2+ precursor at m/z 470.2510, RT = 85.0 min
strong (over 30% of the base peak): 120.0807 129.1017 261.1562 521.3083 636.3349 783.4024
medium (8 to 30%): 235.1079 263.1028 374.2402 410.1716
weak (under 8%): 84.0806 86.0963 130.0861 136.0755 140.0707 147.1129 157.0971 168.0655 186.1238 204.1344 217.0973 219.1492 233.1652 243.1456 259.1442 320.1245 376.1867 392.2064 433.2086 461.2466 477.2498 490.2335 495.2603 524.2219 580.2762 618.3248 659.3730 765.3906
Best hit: GVFDFLGGK (prob. 99%)
Mods: none
Formula: C45H66N10O12
Theoretical neutral mass: 938.4862 Da
Matched intensity: 95%
Observed mass: 938.487 Da
Assignments: 147.11 y1; 204.13 y2; 261.16 y3; 374.24 y4; 521.31 y5; 636.33 y6; 783.40 y7; 392.21 y7²⁺; 157.10 b2; 130.09 y1-NH3; 186.12 y2-H2O; 243.15 y3-H2O; 618.32 y6-H2O; 765.39 y7-H2O; 129.10 a2; 461.25 precursor-H2O²⁺; 235.11 int(FD-CO); 263.10 int(FD); 376.19 int(DFL); 410.17 int(FDF); 433.21 int(DFLG); 84.08 Imm-K-NH3; 86.10 Imm-L/I; 120.08 Imm-F

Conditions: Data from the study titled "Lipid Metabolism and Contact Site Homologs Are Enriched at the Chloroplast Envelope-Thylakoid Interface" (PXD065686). Organism: Lathyrus oleraceus. Sample details: material: chloroplast membrane fraction; extract: sucrose gradient membrane fraction, in-gel tryptic digest. Proteins were subjected to digestion with trypsin. Spectrometer: Orbitrap Eclipse.